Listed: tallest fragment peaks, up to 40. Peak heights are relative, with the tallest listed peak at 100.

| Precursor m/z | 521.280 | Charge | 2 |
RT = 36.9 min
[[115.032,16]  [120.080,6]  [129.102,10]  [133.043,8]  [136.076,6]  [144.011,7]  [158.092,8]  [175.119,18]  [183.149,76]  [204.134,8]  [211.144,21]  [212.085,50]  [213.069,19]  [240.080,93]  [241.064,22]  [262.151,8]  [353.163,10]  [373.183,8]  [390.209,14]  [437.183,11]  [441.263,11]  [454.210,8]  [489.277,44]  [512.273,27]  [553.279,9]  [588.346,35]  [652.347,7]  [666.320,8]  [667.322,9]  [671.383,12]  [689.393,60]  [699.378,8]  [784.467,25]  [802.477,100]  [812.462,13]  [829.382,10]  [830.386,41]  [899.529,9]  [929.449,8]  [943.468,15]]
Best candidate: no peptide assigned
Neutral mass: 1040.545 Da

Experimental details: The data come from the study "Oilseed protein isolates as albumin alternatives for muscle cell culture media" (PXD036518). Sample conditions: organism: Glycine max; material: soybean protein isolate; extract: alkaline extraction, acid precipitation, soluble at pH 7.2, ultrafiltration 3 kDa. Enzyme: trypsin. Fragmentation was carried out by HCD, with Orbitrap Exploris 480 as the instrument.